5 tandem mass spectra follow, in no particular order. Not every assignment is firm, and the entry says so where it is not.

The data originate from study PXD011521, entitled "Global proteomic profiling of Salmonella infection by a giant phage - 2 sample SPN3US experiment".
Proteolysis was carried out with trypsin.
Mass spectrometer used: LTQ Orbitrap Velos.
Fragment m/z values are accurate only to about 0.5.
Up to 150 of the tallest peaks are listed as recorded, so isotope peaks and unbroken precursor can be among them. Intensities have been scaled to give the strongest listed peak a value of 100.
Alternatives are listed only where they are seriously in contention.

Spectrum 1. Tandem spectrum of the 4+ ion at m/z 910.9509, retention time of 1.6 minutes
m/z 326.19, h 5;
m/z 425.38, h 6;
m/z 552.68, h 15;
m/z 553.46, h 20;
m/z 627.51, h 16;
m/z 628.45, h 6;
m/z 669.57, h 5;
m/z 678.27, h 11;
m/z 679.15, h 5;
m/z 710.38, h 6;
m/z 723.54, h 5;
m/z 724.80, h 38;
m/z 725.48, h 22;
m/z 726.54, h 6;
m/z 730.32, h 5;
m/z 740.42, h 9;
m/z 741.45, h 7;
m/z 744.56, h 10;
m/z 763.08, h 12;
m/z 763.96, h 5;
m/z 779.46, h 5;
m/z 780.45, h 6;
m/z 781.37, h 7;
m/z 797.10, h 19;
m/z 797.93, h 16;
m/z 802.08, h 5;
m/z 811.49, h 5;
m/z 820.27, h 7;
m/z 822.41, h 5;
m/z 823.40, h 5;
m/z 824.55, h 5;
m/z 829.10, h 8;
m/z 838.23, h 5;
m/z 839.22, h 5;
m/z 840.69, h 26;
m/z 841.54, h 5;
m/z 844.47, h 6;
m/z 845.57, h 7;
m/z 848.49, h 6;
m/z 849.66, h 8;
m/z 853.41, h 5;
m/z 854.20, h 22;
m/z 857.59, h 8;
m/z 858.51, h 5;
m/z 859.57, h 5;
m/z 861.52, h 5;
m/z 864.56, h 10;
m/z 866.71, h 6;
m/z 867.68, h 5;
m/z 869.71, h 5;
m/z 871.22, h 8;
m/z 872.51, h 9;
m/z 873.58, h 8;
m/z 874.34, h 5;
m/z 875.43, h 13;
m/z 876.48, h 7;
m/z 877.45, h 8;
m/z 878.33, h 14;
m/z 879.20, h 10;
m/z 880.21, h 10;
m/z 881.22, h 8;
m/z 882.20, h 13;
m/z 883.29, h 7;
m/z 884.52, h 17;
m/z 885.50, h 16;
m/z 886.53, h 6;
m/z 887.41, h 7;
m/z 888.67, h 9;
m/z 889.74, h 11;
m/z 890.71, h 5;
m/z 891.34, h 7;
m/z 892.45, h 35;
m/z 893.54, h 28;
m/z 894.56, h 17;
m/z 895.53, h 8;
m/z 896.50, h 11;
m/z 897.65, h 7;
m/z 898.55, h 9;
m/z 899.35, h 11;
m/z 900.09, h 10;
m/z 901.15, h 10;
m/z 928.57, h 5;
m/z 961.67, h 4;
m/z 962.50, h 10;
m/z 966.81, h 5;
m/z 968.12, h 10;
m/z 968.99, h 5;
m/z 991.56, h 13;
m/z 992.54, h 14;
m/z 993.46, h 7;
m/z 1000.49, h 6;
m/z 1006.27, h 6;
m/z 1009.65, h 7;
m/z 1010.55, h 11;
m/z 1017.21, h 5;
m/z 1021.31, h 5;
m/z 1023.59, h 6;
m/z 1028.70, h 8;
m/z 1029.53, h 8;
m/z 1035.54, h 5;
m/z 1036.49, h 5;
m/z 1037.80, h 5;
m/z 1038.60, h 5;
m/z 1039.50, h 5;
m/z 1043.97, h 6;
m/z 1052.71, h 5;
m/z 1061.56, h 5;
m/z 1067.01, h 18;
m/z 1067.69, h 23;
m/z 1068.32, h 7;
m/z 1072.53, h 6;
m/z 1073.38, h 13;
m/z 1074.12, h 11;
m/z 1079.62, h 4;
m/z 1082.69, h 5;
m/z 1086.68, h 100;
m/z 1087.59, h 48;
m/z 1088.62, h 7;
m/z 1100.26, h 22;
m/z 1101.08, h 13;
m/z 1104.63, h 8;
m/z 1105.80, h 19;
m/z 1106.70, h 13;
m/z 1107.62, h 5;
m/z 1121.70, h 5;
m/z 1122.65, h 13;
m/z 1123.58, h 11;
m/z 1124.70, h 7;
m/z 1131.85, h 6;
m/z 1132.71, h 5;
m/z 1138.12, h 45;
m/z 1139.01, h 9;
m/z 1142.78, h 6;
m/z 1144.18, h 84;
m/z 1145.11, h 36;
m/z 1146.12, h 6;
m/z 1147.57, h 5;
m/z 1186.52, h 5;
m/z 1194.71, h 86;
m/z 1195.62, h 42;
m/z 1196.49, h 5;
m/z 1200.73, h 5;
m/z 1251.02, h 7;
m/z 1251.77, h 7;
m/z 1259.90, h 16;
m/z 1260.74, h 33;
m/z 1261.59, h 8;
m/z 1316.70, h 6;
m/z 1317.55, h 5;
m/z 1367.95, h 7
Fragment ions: b3 (326.19); b4 (425.38); y18(3+) (724.80); b7 (740.42); y21(3+) (840.69); y14(2+) (864.56); y22(3+) (878.33); y15(2+) (900.09); y25(3+) (968.12); b10-H2O (991.56); b10-NH3 (992.54); b10-NH3 isotope (993.46); b10 (1009.65); y8 (1035.54); y18(2+) (1086.68); b11 (1122.65); b11 isotope (1123.58); y19(2+) (1144.18); y20(2+) (1194.71)
Ranking: {"VILVNSNPATIMTDPEM[Oxidation]ADATYIEPIHWEVVR": "very low", "VILVNSNPATIMTDP[Oxidation]EMADATYIEPIHWEVVR": "very low"}
The fragments leave the site open.

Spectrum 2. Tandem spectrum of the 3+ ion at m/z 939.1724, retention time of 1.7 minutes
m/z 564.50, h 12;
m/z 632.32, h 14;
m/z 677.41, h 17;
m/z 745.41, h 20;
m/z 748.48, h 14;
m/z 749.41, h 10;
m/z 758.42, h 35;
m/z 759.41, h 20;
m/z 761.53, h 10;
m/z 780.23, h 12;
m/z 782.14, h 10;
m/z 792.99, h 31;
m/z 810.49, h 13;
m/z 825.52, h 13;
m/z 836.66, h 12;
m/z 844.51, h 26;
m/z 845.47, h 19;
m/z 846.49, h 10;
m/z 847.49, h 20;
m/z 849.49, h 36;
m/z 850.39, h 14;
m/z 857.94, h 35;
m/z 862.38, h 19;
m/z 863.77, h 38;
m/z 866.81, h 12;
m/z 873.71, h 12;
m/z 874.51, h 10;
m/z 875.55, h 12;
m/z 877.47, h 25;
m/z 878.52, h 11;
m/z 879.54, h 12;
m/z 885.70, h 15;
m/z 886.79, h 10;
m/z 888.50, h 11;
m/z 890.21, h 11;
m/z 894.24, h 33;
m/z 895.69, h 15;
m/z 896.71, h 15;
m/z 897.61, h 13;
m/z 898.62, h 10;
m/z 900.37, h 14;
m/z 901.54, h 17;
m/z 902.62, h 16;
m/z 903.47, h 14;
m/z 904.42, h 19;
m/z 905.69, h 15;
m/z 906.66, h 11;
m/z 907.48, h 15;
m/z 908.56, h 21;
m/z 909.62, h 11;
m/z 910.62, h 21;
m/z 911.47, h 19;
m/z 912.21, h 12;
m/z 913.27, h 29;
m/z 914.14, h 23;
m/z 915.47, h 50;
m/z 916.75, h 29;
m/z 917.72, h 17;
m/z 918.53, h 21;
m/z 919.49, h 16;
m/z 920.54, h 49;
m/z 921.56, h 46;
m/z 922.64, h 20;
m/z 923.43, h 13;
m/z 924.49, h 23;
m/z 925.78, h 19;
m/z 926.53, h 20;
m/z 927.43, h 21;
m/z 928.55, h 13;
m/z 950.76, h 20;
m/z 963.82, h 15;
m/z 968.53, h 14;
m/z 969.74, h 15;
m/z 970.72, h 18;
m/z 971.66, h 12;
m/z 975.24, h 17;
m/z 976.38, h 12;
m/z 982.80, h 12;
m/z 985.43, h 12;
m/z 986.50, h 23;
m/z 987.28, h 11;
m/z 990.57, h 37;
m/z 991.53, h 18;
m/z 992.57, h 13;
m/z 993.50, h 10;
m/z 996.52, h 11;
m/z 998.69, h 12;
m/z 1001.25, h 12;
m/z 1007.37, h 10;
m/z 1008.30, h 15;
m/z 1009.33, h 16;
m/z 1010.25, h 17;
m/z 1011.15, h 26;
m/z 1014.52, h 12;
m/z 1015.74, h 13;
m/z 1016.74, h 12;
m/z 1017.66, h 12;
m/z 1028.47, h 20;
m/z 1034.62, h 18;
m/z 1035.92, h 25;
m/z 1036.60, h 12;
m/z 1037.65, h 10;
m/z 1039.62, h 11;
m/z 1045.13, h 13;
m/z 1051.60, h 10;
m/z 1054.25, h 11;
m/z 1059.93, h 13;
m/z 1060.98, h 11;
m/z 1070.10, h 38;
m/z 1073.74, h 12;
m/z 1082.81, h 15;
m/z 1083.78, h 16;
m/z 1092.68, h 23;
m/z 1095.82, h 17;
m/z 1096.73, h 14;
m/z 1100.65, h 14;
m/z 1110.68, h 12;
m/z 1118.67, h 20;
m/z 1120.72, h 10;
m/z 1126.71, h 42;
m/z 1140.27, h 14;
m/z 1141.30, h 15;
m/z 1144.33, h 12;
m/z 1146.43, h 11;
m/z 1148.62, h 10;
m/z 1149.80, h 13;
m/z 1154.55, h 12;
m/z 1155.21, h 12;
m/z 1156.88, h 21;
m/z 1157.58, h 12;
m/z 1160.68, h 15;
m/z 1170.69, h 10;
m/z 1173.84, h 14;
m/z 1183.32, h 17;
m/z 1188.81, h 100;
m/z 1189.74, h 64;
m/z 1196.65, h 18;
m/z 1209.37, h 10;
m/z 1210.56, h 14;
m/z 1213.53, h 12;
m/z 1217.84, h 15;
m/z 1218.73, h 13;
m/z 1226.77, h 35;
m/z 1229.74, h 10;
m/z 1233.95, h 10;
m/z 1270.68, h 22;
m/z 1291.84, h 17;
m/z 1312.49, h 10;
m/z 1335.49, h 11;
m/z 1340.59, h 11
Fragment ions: no ion series assigned
Ranking: no confident match

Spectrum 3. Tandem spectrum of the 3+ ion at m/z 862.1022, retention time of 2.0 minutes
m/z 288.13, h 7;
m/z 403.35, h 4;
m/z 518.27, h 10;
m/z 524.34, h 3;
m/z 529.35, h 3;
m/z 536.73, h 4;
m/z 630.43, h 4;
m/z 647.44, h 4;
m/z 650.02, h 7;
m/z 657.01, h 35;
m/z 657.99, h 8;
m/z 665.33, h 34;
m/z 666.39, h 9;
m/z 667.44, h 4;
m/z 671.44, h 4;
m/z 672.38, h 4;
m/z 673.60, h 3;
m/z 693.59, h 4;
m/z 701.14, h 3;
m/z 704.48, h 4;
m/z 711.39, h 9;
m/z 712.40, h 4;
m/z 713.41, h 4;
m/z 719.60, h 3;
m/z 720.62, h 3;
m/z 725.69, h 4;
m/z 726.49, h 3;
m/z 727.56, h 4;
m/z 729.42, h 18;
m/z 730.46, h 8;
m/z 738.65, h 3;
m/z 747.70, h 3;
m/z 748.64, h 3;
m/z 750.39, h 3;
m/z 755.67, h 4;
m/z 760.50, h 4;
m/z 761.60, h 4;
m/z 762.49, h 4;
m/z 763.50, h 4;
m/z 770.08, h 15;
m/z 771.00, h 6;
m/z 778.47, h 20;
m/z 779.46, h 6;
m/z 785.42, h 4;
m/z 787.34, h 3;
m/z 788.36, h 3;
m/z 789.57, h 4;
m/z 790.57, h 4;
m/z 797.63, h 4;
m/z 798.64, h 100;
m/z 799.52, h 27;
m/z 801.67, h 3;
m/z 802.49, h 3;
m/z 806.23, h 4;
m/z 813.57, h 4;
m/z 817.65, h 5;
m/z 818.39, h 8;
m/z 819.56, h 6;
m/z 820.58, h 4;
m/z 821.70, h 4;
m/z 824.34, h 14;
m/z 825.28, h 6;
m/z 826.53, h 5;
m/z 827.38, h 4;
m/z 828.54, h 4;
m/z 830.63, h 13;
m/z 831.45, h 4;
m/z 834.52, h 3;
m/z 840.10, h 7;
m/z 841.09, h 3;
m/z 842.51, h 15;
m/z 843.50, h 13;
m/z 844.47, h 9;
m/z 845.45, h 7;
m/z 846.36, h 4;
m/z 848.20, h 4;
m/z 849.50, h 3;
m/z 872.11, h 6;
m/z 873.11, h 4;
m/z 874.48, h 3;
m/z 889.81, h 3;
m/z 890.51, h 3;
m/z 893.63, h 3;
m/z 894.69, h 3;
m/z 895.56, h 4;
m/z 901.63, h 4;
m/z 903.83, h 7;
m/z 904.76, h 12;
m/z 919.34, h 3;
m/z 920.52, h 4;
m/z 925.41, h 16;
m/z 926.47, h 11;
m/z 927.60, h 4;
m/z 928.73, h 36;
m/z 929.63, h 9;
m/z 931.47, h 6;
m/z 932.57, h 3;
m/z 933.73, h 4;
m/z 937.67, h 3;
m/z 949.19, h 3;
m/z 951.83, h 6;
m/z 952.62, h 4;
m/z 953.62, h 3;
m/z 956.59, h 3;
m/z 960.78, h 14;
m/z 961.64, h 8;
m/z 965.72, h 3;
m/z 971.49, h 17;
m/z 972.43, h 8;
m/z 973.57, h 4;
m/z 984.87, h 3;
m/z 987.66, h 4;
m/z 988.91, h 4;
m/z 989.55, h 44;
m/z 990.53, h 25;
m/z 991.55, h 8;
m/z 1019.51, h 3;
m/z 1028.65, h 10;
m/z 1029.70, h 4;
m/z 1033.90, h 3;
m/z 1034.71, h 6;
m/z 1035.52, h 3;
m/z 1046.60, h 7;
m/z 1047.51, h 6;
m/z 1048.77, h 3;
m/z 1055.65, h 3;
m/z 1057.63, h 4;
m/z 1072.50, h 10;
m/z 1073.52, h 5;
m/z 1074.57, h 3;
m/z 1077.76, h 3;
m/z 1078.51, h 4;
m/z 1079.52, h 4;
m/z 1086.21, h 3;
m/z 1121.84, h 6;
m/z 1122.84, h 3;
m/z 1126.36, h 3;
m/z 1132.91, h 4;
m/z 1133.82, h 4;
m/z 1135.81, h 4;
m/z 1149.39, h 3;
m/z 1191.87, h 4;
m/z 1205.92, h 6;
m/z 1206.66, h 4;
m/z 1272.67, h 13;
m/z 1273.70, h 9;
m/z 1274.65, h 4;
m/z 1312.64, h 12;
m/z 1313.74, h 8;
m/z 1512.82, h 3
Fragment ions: y2 (288.13); y4 (518.27); b6 (529.35); y10(2+) (657.01); y5 (665.33); y5 isotope (666.39); b8-H2O (711.39); b8-H2O isotope (712.40); b8 (729.42); b8 isotope (730.46); y12(2+) (770.08); y6 (778.47); y6 isotope (779.46); y13(2+) (798.64); b16(2+) (830.63); b9 (842.51); y7 (925.41); y7 isotope (926.47); y15(2+) (928.73); b18(2+) (960.78); b10-H2O (971.49); b10-H2O isotope (972.43); b10 (989.55); b10 isotope (990.53); y17(2+) (1028.65); b11 (1046.60); b11 isotope (1047.51); y8 (1072.50); y8 isotope (1073.52); y21(2+) (1206.66); b13 (1272.67); b13 isotope (1273.70); y10 (1312.64); y10 isotope (1313.74); b15 (1512.82)
Ranking: {"ATGIADTVLFGPEPE[Methyl]FFLFDDIR": "high"}
Mods: methylation on E15
Bonds covered: 13 of 22
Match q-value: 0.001
Residues whose order the peaks leave open: A1-T2, G3-D6, T7-V8, P12-E13, P14-E15, I22-R23

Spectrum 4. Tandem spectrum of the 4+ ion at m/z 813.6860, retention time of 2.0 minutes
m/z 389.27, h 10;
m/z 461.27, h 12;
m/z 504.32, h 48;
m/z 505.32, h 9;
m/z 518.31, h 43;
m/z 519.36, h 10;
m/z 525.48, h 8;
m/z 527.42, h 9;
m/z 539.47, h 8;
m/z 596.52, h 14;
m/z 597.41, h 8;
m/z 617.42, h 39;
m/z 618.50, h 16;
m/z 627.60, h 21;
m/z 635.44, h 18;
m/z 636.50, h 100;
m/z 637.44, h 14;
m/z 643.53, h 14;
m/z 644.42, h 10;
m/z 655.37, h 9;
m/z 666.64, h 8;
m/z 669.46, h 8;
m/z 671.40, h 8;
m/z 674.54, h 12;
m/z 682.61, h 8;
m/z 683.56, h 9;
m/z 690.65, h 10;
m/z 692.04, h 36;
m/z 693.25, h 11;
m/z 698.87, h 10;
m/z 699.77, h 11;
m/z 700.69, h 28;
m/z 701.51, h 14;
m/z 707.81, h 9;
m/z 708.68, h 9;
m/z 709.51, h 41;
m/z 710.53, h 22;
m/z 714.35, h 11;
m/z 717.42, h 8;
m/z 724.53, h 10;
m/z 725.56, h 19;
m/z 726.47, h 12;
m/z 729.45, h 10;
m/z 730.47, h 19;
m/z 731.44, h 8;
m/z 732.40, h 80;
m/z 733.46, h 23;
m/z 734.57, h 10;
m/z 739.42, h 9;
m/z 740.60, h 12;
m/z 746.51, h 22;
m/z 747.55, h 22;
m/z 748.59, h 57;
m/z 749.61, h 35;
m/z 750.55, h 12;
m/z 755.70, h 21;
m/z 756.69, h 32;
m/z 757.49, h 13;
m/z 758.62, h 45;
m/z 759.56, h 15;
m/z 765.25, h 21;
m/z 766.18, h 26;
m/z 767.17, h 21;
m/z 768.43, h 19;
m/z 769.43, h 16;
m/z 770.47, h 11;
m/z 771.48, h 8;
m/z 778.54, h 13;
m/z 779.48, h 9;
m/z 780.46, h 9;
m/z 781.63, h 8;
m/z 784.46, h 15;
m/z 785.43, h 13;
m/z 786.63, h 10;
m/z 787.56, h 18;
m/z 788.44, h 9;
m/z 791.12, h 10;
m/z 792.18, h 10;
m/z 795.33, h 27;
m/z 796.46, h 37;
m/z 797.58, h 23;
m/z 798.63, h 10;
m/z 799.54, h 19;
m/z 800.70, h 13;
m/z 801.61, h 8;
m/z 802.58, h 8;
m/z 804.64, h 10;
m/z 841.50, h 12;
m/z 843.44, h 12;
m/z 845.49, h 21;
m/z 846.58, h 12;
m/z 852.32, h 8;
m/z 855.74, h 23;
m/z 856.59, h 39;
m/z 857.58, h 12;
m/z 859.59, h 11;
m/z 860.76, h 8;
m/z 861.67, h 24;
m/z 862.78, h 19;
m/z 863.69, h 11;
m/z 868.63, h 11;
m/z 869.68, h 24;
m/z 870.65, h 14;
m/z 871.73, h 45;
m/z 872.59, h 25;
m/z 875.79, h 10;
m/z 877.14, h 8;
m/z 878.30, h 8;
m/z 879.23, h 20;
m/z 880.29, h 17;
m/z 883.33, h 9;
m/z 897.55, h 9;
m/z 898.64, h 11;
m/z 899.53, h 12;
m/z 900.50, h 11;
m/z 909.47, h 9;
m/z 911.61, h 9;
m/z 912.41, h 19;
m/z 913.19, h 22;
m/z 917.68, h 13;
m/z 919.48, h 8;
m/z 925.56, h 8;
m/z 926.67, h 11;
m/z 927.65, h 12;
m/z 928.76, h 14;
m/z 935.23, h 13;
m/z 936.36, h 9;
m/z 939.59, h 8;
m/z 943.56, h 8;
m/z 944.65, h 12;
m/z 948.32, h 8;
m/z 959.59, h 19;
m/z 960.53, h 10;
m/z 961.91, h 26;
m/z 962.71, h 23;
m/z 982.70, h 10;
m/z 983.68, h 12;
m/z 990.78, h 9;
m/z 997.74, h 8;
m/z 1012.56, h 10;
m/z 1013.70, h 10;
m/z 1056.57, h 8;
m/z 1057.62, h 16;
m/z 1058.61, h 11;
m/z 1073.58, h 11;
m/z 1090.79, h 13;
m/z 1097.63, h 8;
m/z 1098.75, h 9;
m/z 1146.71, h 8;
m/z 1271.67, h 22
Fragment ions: y3 (389.27); y4 (504.32); y4 isotope (505.32); b5 (525.48); y5 (617.42); y5 isotope (618.50); y11(2+) (636.50); b7 (709.51); b7 isotope (710.53); y6 (732.40); y6 isotope (733.46); y13(2+) (758.62); y7 (845.49); y7 isotope (846.58); b8 (856.59); b8 isotope (857.58); y15(2+) (871.73); b9-H2O (925.56); b17(2+) or b9-NH3 (926.67); b9 (943.56); y8 (959.59); y8 isotope (960.53); y9 (1073.58); y19(2+) (1097.63); y11 (1271.67)
Ranking: {"VLLAQALFSN[Deamidated]PEILLLDEPTNNLDIDTIR": "low", "VLLAQALFSNPEILLLDEPTNNLDIDTIR selected as M+1": "very low", "VLLAQ[Deamidated]ALFSNPEILLLDEPTNNLDIDTIR": "very low", "VLLAQALFSNPEILLLDEPTNN[Deamidated]LDIDTIR": "very low"}
A deamidated peptide is hard to tell from a heavier isotope of the unmodified one.

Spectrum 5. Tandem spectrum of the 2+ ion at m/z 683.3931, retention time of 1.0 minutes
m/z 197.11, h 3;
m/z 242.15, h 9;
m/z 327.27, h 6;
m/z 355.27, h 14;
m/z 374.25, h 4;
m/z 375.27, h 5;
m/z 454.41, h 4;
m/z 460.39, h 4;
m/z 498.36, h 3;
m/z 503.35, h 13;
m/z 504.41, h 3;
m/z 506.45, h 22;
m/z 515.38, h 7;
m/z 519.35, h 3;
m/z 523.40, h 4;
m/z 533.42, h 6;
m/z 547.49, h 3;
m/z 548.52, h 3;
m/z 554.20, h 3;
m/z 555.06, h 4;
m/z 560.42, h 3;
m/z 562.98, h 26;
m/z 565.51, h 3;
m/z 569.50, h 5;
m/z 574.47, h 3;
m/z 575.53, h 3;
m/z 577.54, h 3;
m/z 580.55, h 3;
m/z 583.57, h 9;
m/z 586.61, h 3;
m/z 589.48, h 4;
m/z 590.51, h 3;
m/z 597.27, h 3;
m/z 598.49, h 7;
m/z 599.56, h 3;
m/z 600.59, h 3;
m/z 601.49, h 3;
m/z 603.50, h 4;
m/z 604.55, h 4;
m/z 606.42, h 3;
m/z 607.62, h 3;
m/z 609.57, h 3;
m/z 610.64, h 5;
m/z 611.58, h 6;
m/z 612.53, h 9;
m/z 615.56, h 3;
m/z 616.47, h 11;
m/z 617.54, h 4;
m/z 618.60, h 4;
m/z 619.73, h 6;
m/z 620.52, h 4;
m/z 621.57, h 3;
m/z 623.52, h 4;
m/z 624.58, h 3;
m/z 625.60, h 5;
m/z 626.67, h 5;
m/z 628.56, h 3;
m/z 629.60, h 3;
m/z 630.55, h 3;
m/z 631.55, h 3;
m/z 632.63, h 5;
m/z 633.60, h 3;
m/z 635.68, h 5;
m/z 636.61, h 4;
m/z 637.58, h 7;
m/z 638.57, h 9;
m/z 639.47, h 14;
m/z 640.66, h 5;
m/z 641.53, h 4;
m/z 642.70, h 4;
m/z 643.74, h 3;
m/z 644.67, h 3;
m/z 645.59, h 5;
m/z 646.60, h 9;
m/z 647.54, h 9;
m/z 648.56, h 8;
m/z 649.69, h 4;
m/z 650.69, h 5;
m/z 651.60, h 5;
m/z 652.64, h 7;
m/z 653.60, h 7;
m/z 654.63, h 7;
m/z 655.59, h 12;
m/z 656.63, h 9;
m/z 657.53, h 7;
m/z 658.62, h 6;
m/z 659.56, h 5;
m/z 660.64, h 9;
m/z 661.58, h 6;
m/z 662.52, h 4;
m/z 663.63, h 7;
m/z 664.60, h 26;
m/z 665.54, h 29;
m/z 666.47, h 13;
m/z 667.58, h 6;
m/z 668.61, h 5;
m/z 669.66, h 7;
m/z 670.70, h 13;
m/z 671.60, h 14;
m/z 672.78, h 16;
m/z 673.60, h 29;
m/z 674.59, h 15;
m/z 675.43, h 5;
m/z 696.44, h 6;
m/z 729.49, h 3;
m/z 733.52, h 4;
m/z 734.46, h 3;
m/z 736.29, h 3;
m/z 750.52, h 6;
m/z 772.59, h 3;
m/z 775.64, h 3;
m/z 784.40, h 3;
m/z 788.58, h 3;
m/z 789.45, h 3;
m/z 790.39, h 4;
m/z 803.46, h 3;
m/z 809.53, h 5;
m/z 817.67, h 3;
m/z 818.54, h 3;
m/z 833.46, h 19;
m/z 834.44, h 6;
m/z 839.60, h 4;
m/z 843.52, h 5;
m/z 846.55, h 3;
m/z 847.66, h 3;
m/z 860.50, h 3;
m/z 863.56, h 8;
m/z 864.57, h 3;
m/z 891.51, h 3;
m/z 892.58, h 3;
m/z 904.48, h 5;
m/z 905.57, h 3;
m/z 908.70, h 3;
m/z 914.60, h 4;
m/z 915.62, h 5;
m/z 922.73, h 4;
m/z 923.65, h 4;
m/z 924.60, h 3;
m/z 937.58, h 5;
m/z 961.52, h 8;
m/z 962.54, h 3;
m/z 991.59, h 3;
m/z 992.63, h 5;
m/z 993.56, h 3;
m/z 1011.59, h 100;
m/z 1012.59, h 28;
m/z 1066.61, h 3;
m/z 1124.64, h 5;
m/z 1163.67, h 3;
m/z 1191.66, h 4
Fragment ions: b3 (242.15); a4 (327.27); b4 (355.27); y3 (374.25); y4 (503.35); y4 isotope (504.41); y9(2+) (506.45); b6 (523.40); y10(2+) (562.98); y11(2+) (612.53); y5 (616.47); y5 isotope (617.54); y6 (729.49); b8 (750.52); y7 (843.52); b9-NH3 (846.55); b9 (863.56); b9 isotope (864.57); y8 (914.60); b10 (992.63); y9 (1011.59); y9 isotope (1012.59); y10 (1124.64); b12 (1191.66)
Ranking: {"AAVLPANLIQ[Deamidated]AQR": "high", "AAVLPANLIQAQ[Deamidated]R": "very low"}
The fragments leave the site open.
Mods: deamidation on Q10
Bonds covered: 10 of 12
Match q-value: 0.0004
Residues whose order the peaks leave open: A11-Q12